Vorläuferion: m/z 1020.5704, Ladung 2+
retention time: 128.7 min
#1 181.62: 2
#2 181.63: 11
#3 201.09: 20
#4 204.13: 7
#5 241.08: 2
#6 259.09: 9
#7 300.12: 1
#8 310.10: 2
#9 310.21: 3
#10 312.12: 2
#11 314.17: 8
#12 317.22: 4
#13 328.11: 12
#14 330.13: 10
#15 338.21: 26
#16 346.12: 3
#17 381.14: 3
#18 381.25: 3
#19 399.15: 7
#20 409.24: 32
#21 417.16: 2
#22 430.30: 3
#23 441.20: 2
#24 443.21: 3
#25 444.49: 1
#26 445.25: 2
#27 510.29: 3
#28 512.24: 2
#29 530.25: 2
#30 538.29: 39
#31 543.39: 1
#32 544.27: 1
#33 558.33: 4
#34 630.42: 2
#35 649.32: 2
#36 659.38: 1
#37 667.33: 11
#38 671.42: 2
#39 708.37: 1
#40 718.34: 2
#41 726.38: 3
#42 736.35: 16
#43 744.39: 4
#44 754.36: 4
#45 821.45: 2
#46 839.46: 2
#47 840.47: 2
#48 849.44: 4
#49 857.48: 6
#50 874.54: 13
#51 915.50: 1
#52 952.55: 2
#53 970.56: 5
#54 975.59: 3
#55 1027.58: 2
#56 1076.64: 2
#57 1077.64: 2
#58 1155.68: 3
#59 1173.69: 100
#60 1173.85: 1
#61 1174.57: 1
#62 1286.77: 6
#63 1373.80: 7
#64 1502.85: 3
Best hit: (pyro)-QLLAEESLPTTPFSLILGK
Probability: 0.99
Modified residues: cyclisation to pyroglutamate on the N-terminus
Calculated mass: 2039.1191 Da
Error: +3.5 ppm
Matched intensity: 84%
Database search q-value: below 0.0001
Residues the ladder does not order: Q1-L3, P12-F13, G18-K19
Annotated peaks:
m/z 204.13: y2
m/z 317.22: y3
m/z 430.30: y4
m/z 543.39: y5
m/z 630.42: y6
m/z 874.54: y8
m/z 975.59: y9
m/z 1076.64: y10
m/z 1173.69: y11
m/z 1286.77: y12
m/z 1373.80: y13
m/z 1502.85: y14
m/z 338.21: b3
m/z 409.24: b4
m/z 538.29: b5
m/z 667.33: b6
m/z 754.36: b7
m/z 1155.68: y11-18
m/z 649.32: b6-18
m/z 736.35: b7-18
m/z 849.44: b8-18
m/z 310.21: a3
m/z 381.25: a4
m/z 510.29: a5
m/z 201.09: AE internal
m/z 241.08: EE-18 internal
m/z 259.09: EE internal
m/z 312.12: AEE-18 internal
m/z 314.17: LAE internal
m/z 328.11: EES-18 internal
m/z 330.13: AEE internal
m/z 346.12: EES internal
m/z 417.16: AEES internal
m/z 443.21: LAEE internal
m/z 445.25: PFSL internal
m/z 544.27: PTTPF internal
m/z 558.33: PFSLI internal
m/z 671.42: PFSLIL internal

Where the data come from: The sample is from Cricetulus griseus. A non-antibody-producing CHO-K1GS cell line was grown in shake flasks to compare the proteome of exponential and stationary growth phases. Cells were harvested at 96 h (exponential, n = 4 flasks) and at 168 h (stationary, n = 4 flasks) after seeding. Experimental condition: strain: CHO-K1GS (non-antibody producing); material: cell pellet; medium: CD FortiCHO with 4 mM L-glutamine; treatment: cycloheximide before harvest; dose: 100 µg/ml for 5 min; time: 96 h (exponential phase). Protein digestion was performed with trypsin. For these measurements the instrument was Orbitrap Eclipse and fragmentation was done by HCD.